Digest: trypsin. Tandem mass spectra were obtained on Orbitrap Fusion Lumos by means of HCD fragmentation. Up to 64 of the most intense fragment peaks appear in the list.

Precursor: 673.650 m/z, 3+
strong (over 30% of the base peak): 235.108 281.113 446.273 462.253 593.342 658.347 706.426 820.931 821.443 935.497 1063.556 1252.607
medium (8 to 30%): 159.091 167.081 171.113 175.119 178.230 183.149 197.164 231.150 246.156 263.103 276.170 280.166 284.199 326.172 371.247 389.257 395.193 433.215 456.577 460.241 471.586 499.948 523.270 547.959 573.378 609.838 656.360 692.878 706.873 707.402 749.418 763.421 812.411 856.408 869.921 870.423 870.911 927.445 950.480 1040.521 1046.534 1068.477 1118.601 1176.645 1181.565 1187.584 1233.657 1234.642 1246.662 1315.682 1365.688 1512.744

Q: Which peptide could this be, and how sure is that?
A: KFLALMREEGAS(+79.97)PLDFD, very high

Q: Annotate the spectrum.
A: 263.103 -> y(2)-H2O+; 276.170 -> b(2)+; 281.113 -> y(2)+; 326.172 -> PLD internal; 371.247 -> b(3)-H2O+; 389.257 -> b(3)+; 573.378 -> b(5)+; 658.347 -> b(12)-H3PO4++; 706.873 -> b(13)-H3PO4++; 763.421 -> b(14)-H3PO4++; 812.411 -> b(14)++; 820.931 -> b(15)-H3PO4++; 869.921 -> b(15)++; 870.423 -> b(15)++ 13C; 1118.601 -> b(9)+; 1246.662 -> b(11)+; 1315.682 -> b(12)-H3PO4+
Likely co-fragmented peptide: IGLIQFC(+57.02)LSAPK [z=2] - 171.113 -> b(2)+; 284.199 -> b(3)+; 950.480 -> y(8)+; 1063.556 -> y(9)+; 1176.645 -> y(10)+